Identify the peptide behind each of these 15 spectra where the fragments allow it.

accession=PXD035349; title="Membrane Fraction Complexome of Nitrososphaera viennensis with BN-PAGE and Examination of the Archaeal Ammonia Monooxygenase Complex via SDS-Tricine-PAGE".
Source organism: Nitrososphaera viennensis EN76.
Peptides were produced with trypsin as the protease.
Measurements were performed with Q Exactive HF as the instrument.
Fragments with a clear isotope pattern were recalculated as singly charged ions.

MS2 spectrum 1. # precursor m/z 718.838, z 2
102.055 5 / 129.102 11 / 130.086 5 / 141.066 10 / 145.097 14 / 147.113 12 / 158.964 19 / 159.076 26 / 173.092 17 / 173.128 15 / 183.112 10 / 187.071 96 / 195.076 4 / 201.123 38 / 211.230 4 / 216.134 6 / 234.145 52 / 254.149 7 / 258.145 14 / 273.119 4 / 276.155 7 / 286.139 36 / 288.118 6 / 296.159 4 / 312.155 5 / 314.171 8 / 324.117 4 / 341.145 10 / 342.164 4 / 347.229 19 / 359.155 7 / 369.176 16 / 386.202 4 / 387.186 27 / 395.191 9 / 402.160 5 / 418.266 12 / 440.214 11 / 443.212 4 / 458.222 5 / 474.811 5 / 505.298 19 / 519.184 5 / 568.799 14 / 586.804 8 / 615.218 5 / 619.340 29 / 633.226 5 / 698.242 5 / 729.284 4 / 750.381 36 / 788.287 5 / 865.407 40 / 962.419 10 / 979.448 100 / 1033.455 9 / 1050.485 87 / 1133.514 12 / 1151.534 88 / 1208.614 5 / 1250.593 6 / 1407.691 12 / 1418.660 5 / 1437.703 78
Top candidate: GEVTANDMNSAISK
Confidence: 99%
Competing matches: none
Modifications: none
Backbone bonds with an ion: 12 of 13
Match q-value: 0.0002
Neutral mass: 1435.661 Da
What each peak is:
  147.113 y1
  234.145 y2
  347.229 y3
  418.266 y4
  505.298 y5
  619.340 y6
  750.381 y7
  865.407 y8
  979.448 y9
  1050.485 y10
  1151.534 y11
  1250.593 y12
  187.071 b2
  286.139 b3
  387.186 b4
  458.222 b5
  129.102 y1-H2O
  130.086 y1-NH3
  216.134 y2-H2O
  962.419 y9-NH3
  1033.455 y10-NH3
  1133.514 y11-H2O
  369.176 b4-H2O
  440.214 b5-H2O
  159.076 a2
  258.145 a3
  145.097 int TA-CO
  173.092 int TA
  173.128 int VT-CO
  183.112 int VT-H2O
  201.123 int VT
  273.119 int NSA
  386.202 int VTAN
  402.160 int TAND
  102.055 imm E

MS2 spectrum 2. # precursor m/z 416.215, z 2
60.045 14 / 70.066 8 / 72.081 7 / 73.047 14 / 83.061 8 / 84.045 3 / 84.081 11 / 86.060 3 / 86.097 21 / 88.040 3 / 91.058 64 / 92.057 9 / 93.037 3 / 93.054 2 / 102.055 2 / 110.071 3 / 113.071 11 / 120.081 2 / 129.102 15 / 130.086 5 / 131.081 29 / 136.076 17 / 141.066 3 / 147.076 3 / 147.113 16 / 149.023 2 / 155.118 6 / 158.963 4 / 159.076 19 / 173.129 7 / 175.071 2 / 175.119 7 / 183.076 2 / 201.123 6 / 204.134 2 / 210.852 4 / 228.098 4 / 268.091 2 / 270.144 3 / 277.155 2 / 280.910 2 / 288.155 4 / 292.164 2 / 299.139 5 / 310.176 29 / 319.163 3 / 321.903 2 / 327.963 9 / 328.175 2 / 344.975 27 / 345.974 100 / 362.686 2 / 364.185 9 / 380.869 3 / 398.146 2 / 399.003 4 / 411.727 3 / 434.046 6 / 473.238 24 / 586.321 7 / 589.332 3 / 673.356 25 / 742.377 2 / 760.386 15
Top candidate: ASSLYYK
Confidence: 99%
Competing matches: none
Modifications: none
Backbone bonds with an ion: 6 of 6
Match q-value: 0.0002
Neutral mass: 830.415 Da
What each peak is:
  147.113 y1
  310.176 y2
  473.238 y3
  586.321 y4
  673.356 y5
  760.386 y6
  159.076 b2
  129.102 y1-H2O
  130.086 y1-NH3
  292.164 y2-H2O
  328.175 y5-H2O++
  742.377 y6-H2O
  141.066 b2-H2O
  228.098 b3-H2O
  131.081 a2
  270.144 int SSL-H2O
  288.155 int SSL
  364.185 int SLY
  60.045 imm S
  84.081 imm K-NH3
  86.097 imm L/I
  136.076 imm Y

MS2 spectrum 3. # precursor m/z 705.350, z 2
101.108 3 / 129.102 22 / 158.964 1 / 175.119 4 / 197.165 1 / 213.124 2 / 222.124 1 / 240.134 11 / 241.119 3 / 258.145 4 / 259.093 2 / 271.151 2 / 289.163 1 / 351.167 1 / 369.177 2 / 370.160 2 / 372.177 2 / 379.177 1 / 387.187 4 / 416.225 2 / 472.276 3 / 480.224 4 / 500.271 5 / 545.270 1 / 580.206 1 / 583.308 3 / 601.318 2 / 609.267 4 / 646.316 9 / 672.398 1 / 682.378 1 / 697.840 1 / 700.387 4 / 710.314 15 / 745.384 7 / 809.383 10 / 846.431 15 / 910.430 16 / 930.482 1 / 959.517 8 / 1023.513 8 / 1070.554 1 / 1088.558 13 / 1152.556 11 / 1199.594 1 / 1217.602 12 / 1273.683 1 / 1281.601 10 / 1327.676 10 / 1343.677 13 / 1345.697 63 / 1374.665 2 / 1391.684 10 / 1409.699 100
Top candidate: KEELTVTETGM(ox)R
Confidence: 99%
Competing matches: none
Modifications: oxidation on M11
Backbone bonds with an ion: 10 of 11
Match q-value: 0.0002
Neutral mass: 1408.685 Da
What each peak is:
  175.119 y1
  379.177 y3
  480.224 y4
  609.267 y5
  710.314 y6
  809.383 y7
  910.430 y8
  1023.513 y9
  1152.556 y10
  1281.601 y11
  258.145 b2
  387.187 b3
  500.271 b4
  601.318 b5
  700.387 b6
  930.482 b8
  416.225 y4-CH4SO
  545.270 y5-CH4SO
  646.316 y6-CH4SO
  745.384 y7-CH4SO
  846.431 y8-CH4SO
  959.517 y9-CH4SO
  1088.558 y10-CH4SO
  1217.602 y11-CH4SO
  240.134 b2-H2O
  241.119 b2-NH3
  369.177 b3-H2O
  370.160 b3-NH3
  583.308 b5-H2O
  682.378 b6-H2O
  101.108 a1
  472.276 a4
  1409.699 p
  372.177 int EEL

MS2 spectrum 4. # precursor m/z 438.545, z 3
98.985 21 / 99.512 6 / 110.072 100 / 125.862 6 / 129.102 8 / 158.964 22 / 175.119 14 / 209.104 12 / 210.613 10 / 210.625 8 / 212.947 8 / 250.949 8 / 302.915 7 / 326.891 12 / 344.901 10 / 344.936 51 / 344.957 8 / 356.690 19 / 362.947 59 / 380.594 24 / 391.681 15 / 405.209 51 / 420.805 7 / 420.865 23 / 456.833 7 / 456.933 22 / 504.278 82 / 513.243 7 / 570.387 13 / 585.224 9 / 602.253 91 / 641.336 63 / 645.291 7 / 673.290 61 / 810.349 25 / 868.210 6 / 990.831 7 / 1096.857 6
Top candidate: RGSEGDAHVTER
Confidence: 90%
Competing matches: none
Modifications: none
Backbone bonds with an ion: 5 of 11
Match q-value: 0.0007
Neutral mass: 1312.613 Da
What each peak is:
  175.119 y1
  405.209 y3
  504.278 y4
  641.336 y5
  356.690 y6++
  602.253 b6
  673.290 b7
  810.349 b8
  585.224 b6-NH3
  645.291 a7
  209.104 int AH
  110.072 imm H

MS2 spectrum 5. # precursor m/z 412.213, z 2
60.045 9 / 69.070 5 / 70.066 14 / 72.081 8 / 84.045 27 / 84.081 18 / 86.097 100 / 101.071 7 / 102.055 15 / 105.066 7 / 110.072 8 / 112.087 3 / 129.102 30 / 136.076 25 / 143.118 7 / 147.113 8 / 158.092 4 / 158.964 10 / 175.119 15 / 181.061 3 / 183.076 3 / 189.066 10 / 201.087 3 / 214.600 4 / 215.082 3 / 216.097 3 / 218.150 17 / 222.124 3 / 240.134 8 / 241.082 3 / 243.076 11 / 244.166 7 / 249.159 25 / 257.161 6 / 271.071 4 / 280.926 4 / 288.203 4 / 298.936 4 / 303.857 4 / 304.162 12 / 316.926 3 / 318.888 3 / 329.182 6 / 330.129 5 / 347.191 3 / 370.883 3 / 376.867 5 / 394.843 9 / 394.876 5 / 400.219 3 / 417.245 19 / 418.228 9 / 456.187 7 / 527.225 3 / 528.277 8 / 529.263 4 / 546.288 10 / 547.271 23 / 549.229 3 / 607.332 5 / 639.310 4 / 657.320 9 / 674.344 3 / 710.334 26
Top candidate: IYEAEAK
Confidence: 99%
Competing matches: none
Modifications: none
Backbone bonds with an ion: 6 of 6
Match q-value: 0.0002
Neutral mass: 822.411 Da
What each peak is:
  147.113 y1
  218.150 y2
  347.191 y3
  418.228 y4
  547.271 y5
  710.334 y6
  129.102 y1-H2O
  329.182 y3-H2O
  400.219 y4-H2O
  529.263 y5-H2O
  249.159 a2
  330.129 int EAE
  84.045 imm E-H2O
  84.081 imm K-NH3
  86.097 imm L/I
  102.055 imm E
  136.076 imm Y

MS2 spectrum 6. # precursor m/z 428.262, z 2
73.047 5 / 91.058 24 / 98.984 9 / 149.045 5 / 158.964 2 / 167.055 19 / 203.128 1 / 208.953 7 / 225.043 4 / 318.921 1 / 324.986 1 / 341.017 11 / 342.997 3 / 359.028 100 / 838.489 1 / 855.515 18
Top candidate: RLPQVSR
Confidence: 60%
Competing matches: none
Neutral mass: 854.509 Da
What each peak is:
  855.515 p

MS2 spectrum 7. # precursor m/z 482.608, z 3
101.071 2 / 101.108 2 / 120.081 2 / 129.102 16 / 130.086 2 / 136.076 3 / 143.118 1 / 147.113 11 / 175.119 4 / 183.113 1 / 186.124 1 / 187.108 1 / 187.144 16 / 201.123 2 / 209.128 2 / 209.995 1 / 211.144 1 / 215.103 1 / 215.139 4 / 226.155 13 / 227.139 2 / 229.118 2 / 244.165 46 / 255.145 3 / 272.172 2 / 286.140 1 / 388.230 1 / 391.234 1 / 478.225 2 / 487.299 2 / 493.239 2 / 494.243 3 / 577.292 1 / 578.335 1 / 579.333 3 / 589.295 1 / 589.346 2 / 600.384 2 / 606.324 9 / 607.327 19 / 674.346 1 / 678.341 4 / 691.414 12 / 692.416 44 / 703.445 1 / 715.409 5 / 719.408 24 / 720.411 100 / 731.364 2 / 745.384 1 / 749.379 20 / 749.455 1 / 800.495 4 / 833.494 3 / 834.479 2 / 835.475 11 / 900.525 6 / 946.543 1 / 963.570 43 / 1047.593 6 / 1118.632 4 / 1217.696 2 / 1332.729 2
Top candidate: LDVAFGKDIVNVR
Confidence: 90%
Competing matches: none
Modifications: none
Backbone bonds with an ion: 10 of 12
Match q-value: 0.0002
Neutral mass: 1444.802 Da
What each peak is:
  175.119 y1
  388.230 y3
  487.299 y4
  600.384 y5
  715.409 y6
  900.525 y8
  1047.593 y9
  1118.632 y10
  1217.696 y11
  1332.729 y12
  229.118 b2
  201.123 a2
  101.108 imm K
  120.081 imm F

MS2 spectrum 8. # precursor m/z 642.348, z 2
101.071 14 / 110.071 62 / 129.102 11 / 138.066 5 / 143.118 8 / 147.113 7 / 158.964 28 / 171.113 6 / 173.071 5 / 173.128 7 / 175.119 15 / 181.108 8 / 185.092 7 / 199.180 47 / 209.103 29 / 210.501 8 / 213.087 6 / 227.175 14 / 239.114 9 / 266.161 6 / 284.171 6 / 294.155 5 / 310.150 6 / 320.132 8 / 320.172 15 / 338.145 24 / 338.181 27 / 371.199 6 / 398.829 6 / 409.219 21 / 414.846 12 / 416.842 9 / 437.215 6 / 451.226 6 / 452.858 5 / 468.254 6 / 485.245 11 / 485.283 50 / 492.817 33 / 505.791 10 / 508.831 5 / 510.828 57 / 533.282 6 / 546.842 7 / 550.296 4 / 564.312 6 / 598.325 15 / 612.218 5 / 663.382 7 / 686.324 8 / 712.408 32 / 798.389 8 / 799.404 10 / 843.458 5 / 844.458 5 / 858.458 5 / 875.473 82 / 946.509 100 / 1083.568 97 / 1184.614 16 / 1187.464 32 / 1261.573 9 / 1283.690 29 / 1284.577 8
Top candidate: VTHAYNIPGGVR
Confidence: 99%
Competing matches: none
Modifications: none
Backbone bonds with an ion: 8 of 11
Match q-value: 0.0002
Neutral mass: 1282.681 Da
What each peak is:
  175.119 y1
  485.283 y5
  712.408 y7
  875.473 y8
  946.509 y9
  1083.568 y10
  1184.614 y11
  338.181 b3
  409.219 b4
  686.324 b6
  799.404 b7
  371.199 y4-NH3
  468.254 y5-NH3
  320.172 b3-H2O
  173.128 a2
  1283.690 p
  181.108 int HA-CO
  209.103 int HA
  239.114 int TH
  310.150 int THA
  110.071 imm H

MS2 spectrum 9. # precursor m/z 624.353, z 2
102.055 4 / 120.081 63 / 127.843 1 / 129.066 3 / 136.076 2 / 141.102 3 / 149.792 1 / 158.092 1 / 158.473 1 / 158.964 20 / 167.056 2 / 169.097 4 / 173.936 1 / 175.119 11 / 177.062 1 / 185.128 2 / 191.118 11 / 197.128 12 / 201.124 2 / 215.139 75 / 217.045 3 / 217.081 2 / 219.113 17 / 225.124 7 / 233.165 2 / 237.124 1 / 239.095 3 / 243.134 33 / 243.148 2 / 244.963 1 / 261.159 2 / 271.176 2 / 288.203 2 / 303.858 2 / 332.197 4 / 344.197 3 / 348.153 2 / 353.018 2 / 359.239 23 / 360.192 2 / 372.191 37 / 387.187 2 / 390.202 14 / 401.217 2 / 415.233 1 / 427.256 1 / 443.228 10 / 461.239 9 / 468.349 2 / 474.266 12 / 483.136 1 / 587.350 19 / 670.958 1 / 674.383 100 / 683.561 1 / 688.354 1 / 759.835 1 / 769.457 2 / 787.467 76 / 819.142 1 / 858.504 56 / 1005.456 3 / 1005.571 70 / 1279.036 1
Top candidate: EIFALSIDALR
Confidence: 99%
Competing matches: none
Modifications: none
Backbone bonds with an ion: 9 of 10
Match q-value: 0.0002
Neutral mass: 1246.691 Da
What each peak is:
  175.119 y1
  288.203 y2
  359.239 y3
  474.266 y4
  587.350 y5
  674.383 y6
  787.467 y7
  858.504 y8
  1005.571 y9
  243.134 b2
  390.202 b3
  461.239 b4
  158.092 y1-NH3
  271.176 y2-NH3
  769.457 y7-H2O
  225.124 b2-H2O
  372.191 b3-H2O
  443.228 b4-H2O
  102.055 a1
  215.139 a2
  185.128 int AL
  191.118 int FA-CO
  201.124 int LS
  219.113 int FA
  233.165 int IF-CO
  261.159 int IF
  332.197 int IFA
  387.187 int SIDA
  120.081 imm F

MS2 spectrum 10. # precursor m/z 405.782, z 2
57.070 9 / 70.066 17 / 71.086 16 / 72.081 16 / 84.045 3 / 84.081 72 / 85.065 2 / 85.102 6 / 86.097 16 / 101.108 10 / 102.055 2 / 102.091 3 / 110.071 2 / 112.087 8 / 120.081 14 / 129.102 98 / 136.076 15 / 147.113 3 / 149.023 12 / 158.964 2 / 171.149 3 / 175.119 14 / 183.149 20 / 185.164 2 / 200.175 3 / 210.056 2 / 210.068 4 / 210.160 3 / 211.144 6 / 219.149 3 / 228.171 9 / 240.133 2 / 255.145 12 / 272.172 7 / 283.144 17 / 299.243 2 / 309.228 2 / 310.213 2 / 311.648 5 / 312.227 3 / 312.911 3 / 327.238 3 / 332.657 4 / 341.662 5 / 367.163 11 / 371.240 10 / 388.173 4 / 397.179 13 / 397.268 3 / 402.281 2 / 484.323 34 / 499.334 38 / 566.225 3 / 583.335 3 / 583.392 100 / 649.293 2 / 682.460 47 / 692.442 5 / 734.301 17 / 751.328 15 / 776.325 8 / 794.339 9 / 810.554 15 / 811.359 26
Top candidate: KVVIVPR
Confidence: 99%
Competing matches: none
Modifications: none
Backbone bonds with an ion: 6 of 6
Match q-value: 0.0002
Neutral mass: 809.549 Da
What each peak is:
  175.119 y1
  272.172 y2
  371.240 y3
  484.323 y4
  583.392 y5
  682.460 y6
  228.171 b2
  327.238 b3
  255.145 y2-NH3
  210.160 b2-H2O
  211.144 b2-NH3
  309.228 b3-H2O
  310.213 b3-NH3
  101.108 a1
  200.175 a2
  299.243 a3
  397.268 p-NH3++
  810.554 p
  312.227 int VVI
  70.066 imm P
  72.081 imm V
  84.081 imm K-NH3
  86.097 imm L/I
  112.087 imm R-NH3

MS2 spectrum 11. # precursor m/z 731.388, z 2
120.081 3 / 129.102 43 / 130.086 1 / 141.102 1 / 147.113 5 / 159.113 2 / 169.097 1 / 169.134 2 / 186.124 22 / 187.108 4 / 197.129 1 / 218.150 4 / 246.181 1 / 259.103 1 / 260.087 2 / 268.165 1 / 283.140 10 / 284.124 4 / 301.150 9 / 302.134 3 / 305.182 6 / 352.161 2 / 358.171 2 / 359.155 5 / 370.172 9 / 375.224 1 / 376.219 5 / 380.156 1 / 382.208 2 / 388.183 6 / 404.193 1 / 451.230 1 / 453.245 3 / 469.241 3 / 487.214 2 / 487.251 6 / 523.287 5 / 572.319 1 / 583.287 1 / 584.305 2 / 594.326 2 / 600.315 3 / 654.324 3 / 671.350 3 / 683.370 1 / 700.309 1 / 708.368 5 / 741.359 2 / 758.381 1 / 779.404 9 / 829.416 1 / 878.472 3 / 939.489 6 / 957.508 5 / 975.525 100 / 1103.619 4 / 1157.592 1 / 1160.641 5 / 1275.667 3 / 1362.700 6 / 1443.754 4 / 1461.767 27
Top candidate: VSDGKPVANAFASAK
Confidence: 99%
Competing matches: none
Modifications: none
Backbone bonds with an ion: 14 of 14
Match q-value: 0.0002
Neutral mass: 1460.761 Da
What each peak is:
  147.113 y1
  218.150 y2
  305.182 y3
  376.219 y4
  523.287 y5
  594.326 y6
  708.368 y7
  779.404 y8
  878.472 y9
  975.525 y10
  1103.619 y11
  1160.641 y12
  1275.667 y13
  1362.700 y14
  187.108 b2
  302.134 b3
  359.155 b4
  487.251 b5
  584.305 b6
  683.370 b7
  939.489 b10
  1157.592 b12
  129.102 y1-H2O
  130.086 y1-NH3
  957.508 y10-H2O
  169.097 b2-H2O
  284.124 b3-H2O
  469.241 b5-H2O
  159.113 a2
  1461.767 p
  169.134 int PV-CO
  186.124 int GK
  197.129 int PV
  260.087 int SDG
  268.165 int PVA
  301.150 int DGK
  382.208 int PVAN
  388.183 int SDGK
  404.193 int ANAF
  453.245 int PVANA
  600.315 int PVANAF
  120.081 imm F

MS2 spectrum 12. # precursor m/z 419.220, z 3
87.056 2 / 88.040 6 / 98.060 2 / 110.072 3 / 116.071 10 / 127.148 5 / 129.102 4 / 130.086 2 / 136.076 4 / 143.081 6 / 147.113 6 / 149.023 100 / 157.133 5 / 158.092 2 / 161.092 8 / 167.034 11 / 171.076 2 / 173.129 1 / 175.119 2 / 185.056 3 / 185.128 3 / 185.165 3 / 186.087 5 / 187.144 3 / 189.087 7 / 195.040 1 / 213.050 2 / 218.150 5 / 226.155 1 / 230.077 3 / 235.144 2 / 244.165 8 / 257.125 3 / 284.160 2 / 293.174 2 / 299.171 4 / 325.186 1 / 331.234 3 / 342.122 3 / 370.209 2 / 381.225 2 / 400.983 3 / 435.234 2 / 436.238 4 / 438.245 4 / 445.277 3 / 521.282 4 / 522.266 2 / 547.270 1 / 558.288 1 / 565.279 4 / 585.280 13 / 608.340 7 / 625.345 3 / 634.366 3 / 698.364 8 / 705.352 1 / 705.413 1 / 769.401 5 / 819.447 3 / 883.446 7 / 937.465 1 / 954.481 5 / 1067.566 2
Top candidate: STLANAIM(ox)GHPK
Confidence: 99%
Competing matches: none
Modifications: oxidation on M8
Backbone bonds with an ion: 10 of 11
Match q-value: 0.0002
Neutral mass: 1254.638 Da
What each peak is:
  147.113 y1
  244.165 y2
  381.225 y3
  438.245 y4
  585.280 y5
  698.364 y6
  769.401 y7
  883.446 y8
  954.481 y9
  1067.566 y10
  189.087 b2
  558.288 b6
  129.102 y1-H2O
  130.086 y1-NH3
  226.155 y2-H2O
  521.282 y5-CH4SO
  634.366 y6-CH4SO
  819.447 y8-CH4SO
  171.076 b2-H2O
  284.160 b3-H2O
  161.092 a2
  257.125 int ANA
  299.171 int LAN
  342.122 int M(ox)GH
  370.209 int LANA
  87.056 imm N
  110.072 imm H

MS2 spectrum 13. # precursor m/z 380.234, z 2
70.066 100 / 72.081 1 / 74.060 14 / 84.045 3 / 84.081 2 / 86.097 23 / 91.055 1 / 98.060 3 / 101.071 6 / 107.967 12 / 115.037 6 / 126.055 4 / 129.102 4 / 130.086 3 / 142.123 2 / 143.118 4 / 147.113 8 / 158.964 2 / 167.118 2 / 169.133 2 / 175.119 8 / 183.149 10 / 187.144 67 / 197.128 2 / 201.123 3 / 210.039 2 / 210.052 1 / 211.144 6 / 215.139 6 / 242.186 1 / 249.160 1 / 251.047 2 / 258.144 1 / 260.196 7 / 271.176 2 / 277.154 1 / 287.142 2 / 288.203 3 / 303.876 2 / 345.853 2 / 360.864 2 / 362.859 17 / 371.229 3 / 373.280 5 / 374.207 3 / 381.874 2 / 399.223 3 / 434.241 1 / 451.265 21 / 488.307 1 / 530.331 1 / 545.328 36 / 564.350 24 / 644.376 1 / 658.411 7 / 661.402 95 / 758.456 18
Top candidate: TLGDLLK
Confidence: 99%
Competing matches: none
Modifications: none
Backbone bonds with an ion: 6 of 6
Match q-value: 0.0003
Neutral mass: 758.453 Da
What each peak is:
  147.113 y1
  260.196 y2
  373.280 y3
  488.307 y4
  545.328 y5
  658.411 y6
  215.139 b2
  129.102 y1-H2O
  130.086 y1-NH3
  242.186 y2-H2O
  197.128 b2-H2O
  74.060 a1
  187.144 a2
  371.229 p-H2O++
  399.223 int LGDL
  84.081 imm K-NH3
  86.097 imm L/I

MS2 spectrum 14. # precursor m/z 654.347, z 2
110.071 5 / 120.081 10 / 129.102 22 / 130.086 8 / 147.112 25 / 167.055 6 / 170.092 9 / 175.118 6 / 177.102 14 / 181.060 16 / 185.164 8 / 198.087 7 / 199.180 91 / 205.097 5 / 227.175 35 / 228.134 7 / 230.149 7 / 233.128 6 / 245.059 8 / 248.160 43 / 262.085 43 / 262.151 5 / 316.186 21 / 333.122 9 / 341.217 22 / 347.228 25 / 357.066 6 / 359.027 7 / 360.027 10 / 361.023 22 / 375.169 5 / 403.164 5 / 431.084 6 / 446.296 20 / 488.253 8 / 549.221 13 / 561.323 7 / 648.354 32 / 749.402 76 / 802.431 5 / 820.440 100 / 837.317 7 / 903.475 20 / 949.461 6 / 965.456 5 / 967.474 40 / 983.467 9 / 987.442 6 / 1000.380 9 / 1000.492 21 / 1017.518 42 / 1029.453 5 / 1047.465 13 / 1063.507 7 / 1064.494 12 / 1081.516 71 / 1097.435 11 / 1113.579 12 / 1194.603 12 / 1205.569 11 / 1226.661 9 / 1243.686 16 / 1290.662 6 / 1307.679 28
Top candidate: LLNM(ox)ATSDVVTK
Confidence: 99%
Competing matches: none
Modifications: oxidation on M4
Backbone bonds with an ion: 11 of 11
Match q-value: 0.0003
Neutral mass: 1306.679 Da
What each peak is:
  147.112 y1
  248.160 y2
  347.228 y3
  446.296 y4
  561.323 y5
  648.354 y6
  749.402 y7
  820.440 y8
  967.474 y9
  1081.516 y10
  1194.603 y11
  227.175 b2
  341.217 b3
  488.253 b4
  129.102 y1-H2O
  130.086 y1-NH3
  230.149 y2-H2O
  802.431 y8-H2O
  903.475 y9-CH4SO
  949.461 y9-H2O
  1017.518 y10-CH4SO
  1063.507 y10-H2O
  1064.494 y10-NH3
  199.180 a2
  1307.679 p
  228.134 int LN
  262.085 int NM(ox)
  333.122 int NM(ox)A
  375.169 int LNM(ox)

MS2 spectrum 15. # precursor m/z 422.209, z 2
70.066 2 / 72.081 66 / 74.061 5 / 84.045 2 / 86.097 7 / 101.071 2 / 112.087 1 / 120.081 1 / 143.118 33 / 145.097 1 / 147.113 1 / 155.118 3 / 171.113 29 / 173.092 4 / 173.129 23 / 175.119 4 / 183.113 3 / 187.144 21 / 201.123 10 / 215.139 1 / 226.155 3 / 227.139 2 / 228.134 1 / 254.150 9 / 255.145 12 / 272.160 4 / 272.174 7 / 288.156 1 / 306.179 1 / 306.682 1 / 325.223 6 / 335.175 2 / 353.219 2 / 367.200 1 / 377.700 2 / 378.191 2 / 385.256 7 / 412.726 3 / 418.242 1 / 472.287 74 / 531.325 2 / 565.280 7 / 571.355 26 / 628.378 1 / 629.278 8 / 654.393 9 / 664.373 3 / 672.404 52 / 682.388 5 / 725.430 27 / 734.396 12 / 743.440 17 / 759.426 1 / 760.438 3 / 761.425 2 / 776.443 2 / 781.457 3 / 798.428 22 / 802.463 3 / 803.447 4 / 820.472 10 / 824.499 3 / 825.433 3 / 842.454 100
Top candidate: TIFM(ox)GMK
Confidence: 80%
Competing matches: TIFMGM(ox)K 5%
The site of the modification is ambiguous.
Neutral mass: 842.403 Da
What each peak is (first sequence):
  147.113 y1
  335.175 y3
  629.278 y5
  215.139 b2
  565.280 y5-CH4SO
  74.061 a1
  187.144 a2
  86.097 imm L/I
  120.081 imm F